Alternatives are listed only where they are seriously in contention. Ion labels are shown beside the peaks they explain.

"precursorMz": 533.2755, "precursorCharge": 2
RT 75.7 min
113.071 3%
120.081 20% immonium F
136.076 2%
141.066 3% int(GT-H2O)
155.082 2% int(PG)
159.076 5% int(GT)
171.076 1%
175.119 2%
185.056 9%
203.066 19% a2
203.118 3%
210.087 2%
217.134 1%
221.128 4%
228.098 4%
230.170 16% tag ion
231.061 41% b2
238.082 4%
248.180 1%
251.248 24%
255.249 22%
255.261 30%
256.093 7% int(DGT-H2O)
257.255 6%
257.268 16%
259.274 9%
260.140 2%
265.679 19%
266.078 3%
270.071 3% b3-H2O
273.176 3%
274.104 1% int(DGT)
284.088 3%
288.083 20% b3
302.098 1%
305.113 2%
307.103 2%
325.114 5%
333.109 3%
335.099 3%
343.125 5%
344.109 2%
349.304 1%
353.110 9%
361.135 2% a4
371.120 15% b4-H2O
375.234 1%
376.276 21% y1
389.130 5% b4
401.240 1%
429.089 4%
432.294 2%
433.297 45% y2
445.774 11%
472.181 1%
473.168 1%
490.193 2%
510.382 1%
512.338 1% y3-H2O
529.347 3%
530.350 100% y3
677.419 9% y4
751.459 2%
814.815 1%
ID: DDGTFPGK[TMT6plex], probability 0.99
Formula: C44[13C]4H73N10[15N]O16
Calculated monoisotopic mass: 1064.5341 Da
Share of listed intensity explained: 58%
Bonds covered: 6 of 7
Protein: Cytochrome c oxidase subunit (A0A3Q2DLF7)
Protein positions: 78-85
Species: Cyprinodon variegatus
Measured neutral mass: 1064.536 Da
Residues the ladder does not order: none

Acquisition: Organism: Cyprinodon variegatus. Sample details: run type: fraction series; material: liver; sex: male; TMT mix: 5 ethinyl estradiol 100 ng/L pools and 5 solvent control (DMSO) pools; time: 7 days exposure. Protease used: trypsin. Measured on LTQ Orbitrap Elite.